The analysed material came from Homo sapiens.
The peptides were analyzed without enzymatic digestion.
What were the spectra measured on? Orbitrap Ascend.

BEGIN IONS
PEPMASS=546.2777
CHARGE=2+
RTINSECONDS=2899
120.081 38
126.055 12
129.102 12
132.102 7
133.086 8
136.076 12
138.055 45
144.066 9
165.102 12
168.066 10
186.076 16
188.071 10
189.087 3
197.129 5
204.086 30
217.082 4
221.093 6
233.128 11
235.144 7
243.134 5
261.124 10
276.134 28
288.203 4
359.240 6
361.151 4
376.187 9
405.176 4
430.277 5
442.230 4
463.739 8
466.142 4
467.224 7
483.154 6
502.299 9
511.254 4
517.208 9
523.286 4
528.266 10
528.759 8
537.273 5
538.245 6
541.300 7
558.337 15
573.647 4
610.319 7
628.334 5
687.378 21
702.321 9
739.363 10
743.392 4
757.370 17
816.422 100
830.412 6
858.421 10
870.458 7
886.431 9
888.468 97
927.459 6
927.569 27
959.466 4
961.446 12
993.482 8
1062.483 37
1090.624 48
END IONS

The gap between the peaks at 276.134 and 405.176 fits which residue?
Peak-to-peak difference 129.042; matches glutamate (E), residue mass 129.043.

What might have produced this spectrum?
{"FQEEQAARL": "confident"}

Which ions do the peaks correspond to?
immonium F (120.081); y1 (132.102); b2 (276.134); y2 (288.203); y3 (359.240); b3 (405.176); y4 (430.277); y8-H2O²⁺ (463.739); parent-H2O²⁺ (537.273); y5 (558.337); y6 (687.378); y7 (816.422); y8-NH3 (927.459)

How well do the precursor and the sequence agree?
The calculated value is m/z 546.2776, and the resulting error is +0.1 ppm.

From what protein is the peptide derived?
Ras and Rab interactor 2 (RIN2, Q8WYP3), residues 751 to 759.

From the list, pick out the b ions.
b2 and b3.

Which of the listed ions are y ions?
y1, y2, y3, y4, y5, y6 and y7.